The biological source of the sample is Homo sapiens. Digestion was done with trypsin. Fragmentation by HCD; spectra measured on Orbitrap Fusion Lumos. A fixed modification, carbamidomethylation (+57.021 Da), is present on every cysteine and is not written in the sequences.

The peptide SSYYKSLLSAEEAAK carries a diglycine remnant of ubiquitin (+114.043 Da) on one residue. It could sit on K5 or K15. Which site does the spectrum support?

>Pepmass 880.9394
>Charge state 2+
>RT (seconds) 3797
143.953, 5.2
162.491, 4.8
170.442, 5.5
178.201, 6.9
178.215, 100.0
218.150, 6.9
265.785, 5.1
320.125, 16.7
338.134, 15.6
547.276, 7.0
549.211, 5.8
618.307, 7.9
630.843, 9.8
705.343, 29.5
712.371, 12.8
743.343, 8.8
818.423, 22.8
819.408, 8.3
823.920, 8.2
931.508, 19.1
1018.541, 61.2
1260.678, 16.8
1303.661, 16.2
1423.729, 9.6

ion(s): y7 at 705.343, y8 at 818.423 and y10 at 1018.541 | fits: K5 | does not fit: K15. The site is K5: SSYYK[GG]SLLSAEEAAK.

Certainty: confident, 99%
Identified fragments: 1018.541: y10 | 705.343: y7 | 818.423: y8 | 931.508: y9 | 1260.678: y11 | 320.125: b3-H2O | 338.134: b3 | 712.371: y12 2+ | 630.843: y11 2+ | 1423.729: y12 | 743.343: b5 | 618.307: y6 | 547.276: y5 | 218.150: y2